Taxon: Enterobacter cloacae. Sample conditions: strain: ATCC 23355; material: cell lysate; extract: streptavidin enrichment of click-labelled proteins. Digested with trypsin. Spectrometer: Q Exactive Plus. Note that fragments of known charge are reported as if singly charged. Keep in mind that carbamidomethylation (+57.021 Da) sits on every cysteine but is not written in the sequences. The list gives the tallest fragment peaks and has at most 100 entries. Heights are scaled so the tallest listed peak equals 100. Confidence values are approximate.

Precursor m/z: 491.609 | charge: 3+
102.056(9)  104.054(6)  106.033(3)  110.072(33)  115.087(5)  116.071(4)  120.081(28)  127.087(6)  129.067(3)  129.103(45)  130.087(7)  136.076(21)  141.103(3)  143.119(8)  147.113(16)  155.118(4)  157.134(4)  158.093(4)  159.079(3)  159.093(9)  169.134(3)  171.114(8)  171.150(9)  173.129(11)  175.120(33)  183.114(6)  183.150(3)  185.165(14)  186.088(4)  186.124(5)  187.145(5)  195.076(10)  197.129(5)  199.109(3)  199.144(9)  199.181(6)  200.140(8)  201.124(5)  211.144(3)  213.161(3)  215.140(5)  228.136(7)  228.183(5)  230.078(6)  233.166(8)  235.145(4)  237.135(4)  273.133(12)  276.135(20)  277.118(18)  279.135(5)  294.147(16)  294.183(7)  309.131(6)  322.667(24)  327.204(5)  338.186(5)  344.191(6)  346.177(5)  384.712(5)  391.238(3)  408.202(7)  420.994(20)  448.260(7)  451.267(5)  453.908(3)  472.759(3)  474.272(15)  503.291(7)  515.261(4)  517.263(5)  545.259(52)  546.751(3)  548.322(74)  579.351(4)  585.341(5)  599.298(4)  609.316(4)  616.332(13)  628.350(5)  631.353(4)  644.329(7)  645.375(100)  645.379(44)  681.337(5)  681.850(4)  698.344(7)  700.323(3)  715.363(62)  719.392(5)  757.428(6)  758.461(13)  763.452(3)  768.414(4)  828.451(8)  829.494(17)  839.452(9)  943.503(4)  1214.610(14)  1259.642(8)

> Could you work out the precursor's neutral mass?
Neutral mass = 3 × (m/z − 1.00728) = 1471.805 Da.

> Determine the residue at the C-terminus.
R = arginine.

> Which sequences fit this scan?
NGHVHVALPPLYR
Probability correct: 99%

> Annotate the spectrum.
{"110.072": "immonium H", "136.076": "immonium Y", "143.119": "int. VA-CO", "158.093": "y1-NH3", "171.114": "int. VA", "175.120": "y1", "183.150": "int. LP-CO", "211.144": "int. LP", "237.135": "int. HV", "273.133": "b5 2+", "309.131": "b3", "322.667": "b6 2+", "338.186": "y2", "408.202": "b4", "451.267": "y3", "517.263": "a5", "545.259": "b5", "548.322": "y4", "616.332": "a6", "628.350": "y5-NH3", "644.329": "b6", "645.375": "y5", "698.344": "b7-NH3", "715.363": "b7", "758.461": "y6", "828.451": "b8", "829.494": "y7"}

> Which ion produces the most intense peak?
The peak at m/z 645.375 is the ion y5, which here means the last 5 residues (PPLYR), charge 1+.

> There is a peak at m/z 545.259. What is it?
m/z 545.259 is assigned as b5, that is, the first 5 residues (NGHVH), charge 1+.